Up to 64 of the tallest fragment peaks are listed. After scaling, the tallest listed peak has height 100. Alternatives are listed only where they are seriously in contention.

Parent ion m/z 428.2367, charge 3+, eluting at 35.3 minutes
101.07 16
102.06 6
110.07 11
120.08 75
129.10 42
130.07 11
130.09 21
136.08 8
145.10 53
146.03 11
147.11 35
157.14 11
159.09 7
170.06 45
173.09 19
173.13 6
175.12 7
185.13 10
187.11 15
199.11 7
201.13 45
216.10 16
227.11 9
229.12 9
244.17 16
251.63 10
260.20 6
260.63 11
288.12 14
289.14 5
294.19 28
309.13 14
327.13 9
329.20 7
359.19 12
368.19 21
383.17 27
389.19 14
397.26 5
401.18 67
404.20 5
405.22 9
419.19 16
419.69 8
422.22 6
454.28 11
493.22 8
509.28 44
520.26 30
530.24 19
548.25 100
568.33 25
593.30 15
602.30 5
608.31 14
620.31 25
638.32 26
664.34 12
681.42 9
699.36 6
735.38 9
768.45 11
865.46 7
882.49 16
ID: TADINSLNGHLK
How sure: 99%
Competing matches: none
Modified residues: none
Formula: C54H91N17O19
Share of listed intensity explained: 24%
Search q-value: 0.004
Species: Brochothrix thermosphacta
Neutral mass: 1281.688 Da
Residues whose order the peaks leave open: T1-A2
Peaks accounted for:
mz,ion
145.10,a2
129.10,y1-H2O
147.11,y1
568.33,y5
130.09,y1-NH3
173.09,b2
882.49,y8
288.12,b3
768.45,y7
110.07,Imm-H
454.28,y4
681.42,y6
865.46,y8-NH3
260.20,y2
397.26,y3

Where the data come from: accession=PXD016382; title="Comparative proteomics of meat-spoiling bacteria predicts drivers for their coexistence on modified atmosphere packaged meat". Sample conditions: material: bacterial cells; medium: meat simulation medium; time: exponential growth phase. The proteins were cleaved with trypsin. MS2 spectra: HCD, acquired on Q Exactive HF-X.